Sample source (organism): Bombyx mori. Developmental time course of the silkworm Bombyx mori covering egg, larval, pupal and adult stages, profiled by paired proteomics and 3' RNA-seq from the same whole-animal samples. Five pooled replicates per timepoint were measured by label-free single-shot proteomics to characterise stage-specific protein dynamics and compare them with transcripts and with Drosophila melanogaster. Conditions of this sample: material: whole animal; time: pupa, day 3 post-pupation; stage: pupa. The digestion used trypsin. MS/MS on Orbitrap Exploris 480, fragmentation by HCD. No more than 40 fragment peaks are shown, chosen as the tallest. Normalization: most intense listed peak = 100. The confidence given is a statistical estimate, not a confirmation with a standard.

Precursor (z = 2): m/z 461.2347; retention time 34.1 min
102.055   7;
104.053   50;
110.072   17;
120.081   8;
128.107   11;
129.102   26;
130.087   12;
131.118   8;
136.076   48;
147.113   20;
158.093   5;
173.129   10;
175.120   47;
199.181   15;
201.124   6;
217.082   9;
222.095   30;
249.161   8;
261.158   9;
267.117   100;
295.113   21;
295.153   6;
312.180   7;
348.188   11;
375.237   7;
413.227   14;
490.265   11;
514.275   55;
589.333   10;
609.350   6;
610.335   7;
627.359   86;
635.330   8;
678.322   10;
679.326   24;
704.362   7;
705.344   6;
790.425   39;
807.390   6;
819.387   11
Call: MYLTTHR
Confidence: 99%
Mods: none; Molecular formula: C40H64N12O11S; Error: +1.1 ppm; Share of listed intensity explained: 64%; Backbone bonds with an ion: 6 of 6
Peaks accounted for: 267.12 is a2, 627.36 is y5, 514.28 is y4, 104.05 is Imm-M, 136.08 is Imm-Y, 175.12 is y1, 790.43 is y6, 295.11 is b2, 110.07 is Imm-H, 413.23 is y3, 610.34 is y5-NH3, 312.18 is y2, 295.15 is y2-NH3, 609.35 is y5-H2O, 158.09 is y1-NH3